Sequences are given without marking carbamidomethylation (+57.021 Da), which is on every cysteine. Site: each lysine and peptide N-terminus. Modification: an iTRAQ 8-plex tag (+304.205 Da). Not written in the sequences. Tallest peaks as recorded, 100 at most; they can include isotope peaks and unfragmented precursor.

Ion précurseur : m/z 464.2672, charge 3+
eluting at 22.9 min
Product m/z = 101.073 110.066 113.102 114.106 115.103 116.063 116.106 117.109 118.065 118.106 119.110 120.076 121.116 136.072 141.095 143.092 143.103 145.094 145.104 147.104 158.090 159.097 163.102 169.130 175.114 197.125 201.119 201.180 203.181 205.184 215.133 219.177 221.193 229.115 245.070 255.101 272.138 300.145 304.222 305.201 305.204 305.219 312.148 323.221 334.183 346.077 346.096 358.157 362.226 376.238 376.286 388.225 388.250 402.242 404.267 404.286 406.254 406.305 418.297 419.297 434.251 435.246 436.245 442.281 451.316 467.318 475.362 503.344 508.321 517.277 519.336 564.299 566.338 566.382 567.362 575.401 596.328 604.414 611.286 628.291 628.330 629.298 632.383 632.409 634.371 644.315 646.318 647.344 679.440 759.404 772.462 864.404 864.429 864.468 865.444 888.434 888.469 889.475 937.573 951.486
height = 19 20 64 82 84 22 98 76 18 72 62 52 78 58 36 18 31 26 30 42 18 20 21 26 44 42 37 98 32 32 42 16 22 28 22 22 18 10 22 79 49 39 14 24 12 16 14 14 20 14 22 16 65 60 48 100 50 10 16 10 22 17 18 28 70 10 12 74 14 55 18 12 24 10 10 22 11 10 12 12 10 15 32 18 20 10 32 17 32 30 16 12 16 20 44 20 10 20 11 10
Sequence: VVELEDINR
ID confidence: secure, 99%
PTMs: only the fixed ones
Formula: C53[13C]7H103N16[15N]O20
Calculated monoisotopic mass: 1389.7770 Da
Error: +2.0 ppm
Matched intensity: 36%
Cleavages seen: 6 of 8
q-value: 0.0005
Measured neutral mass: 1389.780 Da
Peak labels:
mz,ion
113.102,reporter
114.106,reporter
115.103,reporter
116.106,reporter
117.109,reporter
118.106,reporter
119.110,reporter
121.116,reporter
158.090,y1-NH3+
272.138,y2-NH3+
376.286,a1+
402.242,y3+
404.286,b1+
475.362,a2+
503.344,b2+
517.277,y4+
629.298,y5-NH3+
632.383,b3+
646.318,y5+
759.404,y6+
888.434,y7+

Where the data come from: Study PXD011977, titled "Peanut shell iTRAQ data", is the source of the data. The sample was taken from Arachis hypogaea. Conditions of this sample: run type: fraction series; material: shell; extract: high-pH reversed-phase peptide fraction; itraq channels: mixed treatment conditions. Digest: trypsin. Note that the instrument was TripleTOF 5600.